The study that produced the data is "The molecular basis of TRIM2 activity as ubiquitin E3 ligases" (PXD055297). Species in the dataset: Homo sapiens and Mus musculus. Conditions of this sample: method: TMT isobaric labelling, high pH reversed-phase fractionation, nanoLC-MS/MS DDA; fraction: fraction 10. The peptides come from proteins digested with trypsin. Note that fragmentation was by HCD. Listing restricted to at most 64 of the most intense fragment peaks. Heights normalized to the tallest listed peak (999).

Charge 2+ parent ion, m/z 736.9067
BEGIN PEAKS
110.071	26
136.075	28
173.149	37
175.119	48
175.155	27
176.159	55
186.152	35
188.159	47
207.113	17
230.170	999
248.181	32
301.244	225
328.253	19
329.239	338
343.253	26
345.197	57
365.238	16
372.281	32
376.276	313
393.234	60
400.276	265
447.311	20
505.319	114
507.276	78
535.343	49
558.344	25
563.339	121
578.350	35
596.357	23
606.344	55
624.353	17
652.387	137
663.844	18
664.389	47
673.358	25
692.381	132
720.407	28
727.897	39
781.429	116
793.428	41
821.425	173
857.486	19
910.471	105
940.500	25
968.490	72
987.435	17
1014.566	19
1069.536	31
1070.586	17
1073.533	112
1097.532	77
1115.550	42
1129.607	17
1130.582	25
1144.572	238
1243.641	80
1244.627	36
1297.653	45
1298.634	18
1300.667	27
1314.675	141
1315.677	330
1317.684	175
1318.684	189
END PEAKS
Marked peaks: 376.276 [y1 +K(tmt)], 505.319 [y2 +E], 652.387 [y3 +F], 781.429 [y4 +E], 910.471 [y5 +E], 1073.533 [y6 +Y], 1144.572 [y7 +A], 329.239 [b1 +(tmt)-V], 400.276 [b2 +A], 563.339 [b3 +Y], 692.381 [b4 +E], 821.425 [b5 +E], 968.490 [b6 +F], 1097.532 [b7 +E], 301.244 [a1], 372.281 [a2], 535.343 [a3], 664.389 [a4], 793.428 [a5], 940.500 [a6], 1069.536 [a7], 727.897 [prec-H2O^2], 136.075 [immonium Y], 230.170 [tag ion]
Candidate: (tmt)-VAYEEFEK(tmt)
How sure: 99%
Monoisotopic mass: 1471.7964 Da; Mass error: +1.6 ppm; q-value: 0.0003; Precursor neutral mass: 1471.799 Da; Peptide ends: one end was not made by the enzyme